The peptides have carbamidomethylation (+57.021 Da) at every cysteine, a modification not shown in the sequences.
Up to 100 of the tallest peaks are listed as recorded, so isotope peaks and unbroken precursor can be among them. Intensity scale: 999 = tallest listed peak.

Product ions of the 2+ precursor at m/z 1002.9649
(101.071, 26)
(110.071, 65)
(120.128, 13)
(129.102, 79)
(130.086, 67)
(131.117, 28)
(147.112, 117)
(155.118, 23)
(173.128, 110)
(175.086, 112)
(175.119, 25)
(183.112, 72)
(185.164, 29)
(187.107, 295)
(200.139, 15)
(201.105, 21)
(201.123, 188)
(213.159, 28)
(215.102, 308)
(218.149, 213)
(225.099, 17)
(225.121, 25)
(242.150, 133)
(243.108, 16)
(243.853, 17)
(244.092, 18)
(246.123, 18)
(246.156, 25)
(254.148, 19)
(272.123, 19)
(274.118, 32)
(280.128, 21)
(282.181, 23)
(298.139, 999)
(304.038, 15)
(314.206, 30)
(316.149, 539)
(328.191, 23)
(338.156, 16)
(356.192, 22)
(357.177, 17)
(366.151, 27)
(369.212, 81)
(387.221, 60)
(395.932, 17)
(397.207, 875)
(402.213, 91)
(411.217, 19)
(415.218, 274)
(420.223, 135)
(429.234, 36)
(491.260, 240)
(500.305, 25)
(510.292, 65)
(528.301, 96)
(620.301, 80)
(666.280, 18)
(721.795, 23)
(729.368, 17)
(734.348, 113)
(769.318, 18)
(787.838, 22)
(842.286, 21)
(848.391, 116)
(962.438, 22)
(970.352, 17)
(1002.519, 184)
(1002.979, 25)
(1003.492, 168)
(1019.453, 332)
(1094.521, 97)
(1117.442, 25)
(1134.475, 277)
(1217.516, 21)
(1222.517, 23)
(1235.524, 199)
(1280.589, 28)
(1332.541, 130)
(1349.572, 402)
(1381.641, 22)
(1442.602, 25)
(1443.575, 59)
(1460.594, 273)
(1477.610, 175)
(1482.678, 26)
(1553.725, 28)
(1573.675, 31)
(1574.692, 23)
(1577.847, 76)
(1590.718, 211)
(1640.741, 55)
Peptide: DVTVLQNTDGNNNEAW[+15.9949]AK (high)
Modified residues: oxidation on W16
Molecular formula: C83H129N25O33
Theoretical neutral mass: 2003.9185 Da
Precursor error: -1.6 ppm
Share of listed intensity explained: 78%
Bond coverage: 16 of 17
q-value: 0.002
Protein: Lactotransferrin (LTF, P02788)
Protein's organism: Homo sapiens
Measured neutral mass: 2003.915 Da
Fragment annotation:
101.071 → Imm-Q
129.102 → y1-H2O
130.086 → y1-NH3
147.112 → y1
185.164 → internal VL-CO
187.107 → a2
200.139 → y2-H2O
201.123 → y2-NH3
213.159 → internal VL
215.102 → b2
218.149 → y2
242.150 → internal LQ
243.108 → internal QN
244.092 → internal NE
246.123 → internal AW[+15.9949]-CO
274.118 → internal AW[+15.9949]
298.139 → b3-H2O
314.206 → internal TVL
316.149 → b3
356.192 → internal LQN
387.221 → a4
397.207 → b4-H2O
402.213 → y3-H2O
415.218 → b4
420.223 → y3
491.260 → y4
500.305 → a5
510.292 → b5-H2O
528.301 → b5
620.301 → y5
666.280 → y12-H2O++
734.348 → y6
848.391 → y7
962.438 → y8
1019.453 → y9
1117.442 → y10-NH3
1134.475 → y10
1217.516 → y11-H2O
1235.524 → y11
1332.541 → y12-NH3
1349.572 → y12
1460.594 → y13-NH3
1573.675 → y14-NH3
1590.718 → y14

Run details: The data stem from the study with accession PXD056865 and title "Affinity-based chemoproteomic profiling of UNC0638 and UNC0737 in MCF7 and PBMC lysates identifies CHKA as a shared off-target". Species: Homo sapiens. Sample conditions: strain: peripheral blood mononuclear cells; material: whole cell lysate; extract: affinity pull-down on immobilised UNC0965 (biotinylated UNC0638). The protease here was trypsin. The instrument used was Q Exactive. The software merged each recognised isotope cluster into one peak at charge 1.